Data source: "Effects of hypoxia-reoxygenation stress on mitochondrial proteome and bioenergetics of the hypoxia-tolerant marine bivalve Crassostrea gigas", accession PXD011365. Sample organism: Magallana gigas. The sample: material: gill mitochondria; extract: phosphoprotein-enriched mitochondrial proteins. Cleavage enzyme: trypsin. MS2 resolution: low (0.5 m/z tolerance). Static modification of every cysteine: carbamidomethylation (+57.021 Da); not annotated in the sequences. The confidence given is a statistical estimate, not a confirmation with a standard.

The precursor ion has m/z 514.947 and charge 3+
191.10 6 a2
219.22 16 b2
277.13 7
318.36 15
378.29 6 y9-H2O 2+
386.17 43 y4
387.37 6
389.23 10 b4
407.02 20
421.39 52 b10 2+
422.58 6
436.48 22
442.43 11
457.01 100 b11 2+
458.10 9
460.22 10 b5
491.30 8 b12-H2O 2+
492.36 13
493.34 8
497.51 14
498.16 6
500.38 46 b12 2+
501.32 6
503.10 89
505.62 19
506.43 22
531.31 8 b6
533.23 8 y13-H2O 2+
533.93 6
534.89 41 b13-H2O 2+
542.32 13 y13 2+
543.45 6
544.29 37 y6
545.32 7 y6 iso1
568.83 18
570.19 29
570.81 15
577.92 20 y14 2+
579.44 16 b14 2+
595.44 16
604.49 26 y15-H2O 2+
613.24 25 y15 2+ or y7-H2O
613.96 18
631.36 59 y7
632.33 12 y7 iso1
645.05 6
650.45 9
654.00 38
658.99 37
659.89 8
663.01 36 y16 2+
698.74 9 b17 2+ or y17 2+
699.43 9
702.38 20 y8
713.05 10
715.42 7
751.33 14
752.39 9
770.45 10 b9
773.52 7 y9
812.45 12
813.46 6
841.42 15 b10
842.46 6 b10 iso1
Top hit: FAVAAAPAAAASSAPAAK (secure)
Modified residues: none
Formula: C69H111N19O21
Share of listed intensity explained: 55%
Bond coverage: 9 of 17
Precursor neutral mass: 1541.819 Da
Order not fixed by the main ion series: F1-A2, V3-A4, P7-A9, S13-A14, P15-K18